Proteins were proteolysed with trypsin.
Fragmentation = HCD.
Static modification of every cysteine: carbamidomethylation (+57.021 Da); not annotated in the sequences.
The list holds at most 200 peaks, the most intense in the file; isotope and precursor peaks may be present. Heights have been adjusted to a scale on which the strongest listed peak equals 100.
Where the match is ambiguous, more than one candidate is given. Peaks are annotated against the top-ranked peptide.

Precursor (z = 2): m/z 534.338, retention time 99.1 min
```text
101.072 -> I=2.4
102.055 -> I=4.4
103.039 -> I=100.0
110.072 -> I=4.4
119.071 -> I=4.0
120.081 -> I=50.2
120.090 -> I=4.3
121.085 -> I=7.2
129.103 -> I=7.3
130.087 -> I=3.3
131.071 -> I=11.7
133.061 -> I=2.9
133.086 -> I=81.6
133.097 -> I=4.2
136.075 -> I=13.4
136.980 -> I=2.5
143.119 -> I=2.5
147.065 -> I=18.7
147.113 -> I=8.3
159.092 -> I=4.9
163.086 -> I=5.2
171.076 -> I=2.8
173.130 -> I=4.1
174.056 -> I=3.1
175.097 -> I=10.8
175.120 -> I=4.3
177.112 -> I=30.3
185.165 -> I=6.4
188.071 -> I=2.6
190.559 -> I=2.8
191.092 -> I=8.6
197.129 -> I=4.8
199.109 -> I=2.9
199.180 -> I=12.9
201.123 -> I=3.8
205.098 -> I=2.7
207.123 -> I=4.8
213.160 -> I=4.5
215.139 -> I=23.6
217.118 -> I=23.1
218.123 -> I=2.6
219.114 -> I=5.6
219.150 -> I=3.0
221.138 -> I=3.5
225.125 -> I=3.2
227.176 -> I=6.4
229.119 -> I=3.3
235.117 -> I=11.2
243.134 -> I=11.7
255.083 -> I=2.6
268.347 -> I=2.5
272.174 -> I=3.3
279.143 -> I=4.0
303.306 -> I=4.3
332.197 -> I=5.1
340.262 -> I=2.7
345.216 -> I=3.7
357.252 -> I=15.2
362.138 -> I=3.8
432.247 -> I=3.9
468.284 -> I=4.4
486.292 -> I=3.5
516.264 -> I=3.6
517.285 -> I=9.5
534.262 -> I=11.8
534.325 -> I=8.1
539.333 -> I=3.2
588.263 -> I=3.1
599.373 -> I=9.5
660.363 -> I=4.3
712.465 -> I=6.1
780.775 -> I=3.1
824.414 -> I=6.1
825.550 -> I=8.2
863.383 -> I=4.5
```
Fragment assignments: 147.113 [y1]; 357.252 [y3]; 486.292 [y4]; 599.373 [y5]; 712.465 [y6]; 825.550 [y7]; 243.134 [b2]; 129.103 [y1-H2O]; 130.087 [y1-NH3]; 468.284 [y4-H2O]; 225.125 [b2-H2O]; 102.055 [a1]; 215.139 [a2]
Likeliest peptide: EIIIIEPLK
How sure: confident, 99%
Lower-ranked matches: -
Modified residues: none | Chemical formula: C51H90N10O14 | Theoretical neutral mass: 1066.6638 Da | Bond coverage: 6 of 8 | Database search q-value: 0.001 | Measured neutral mass: 1066.661 Da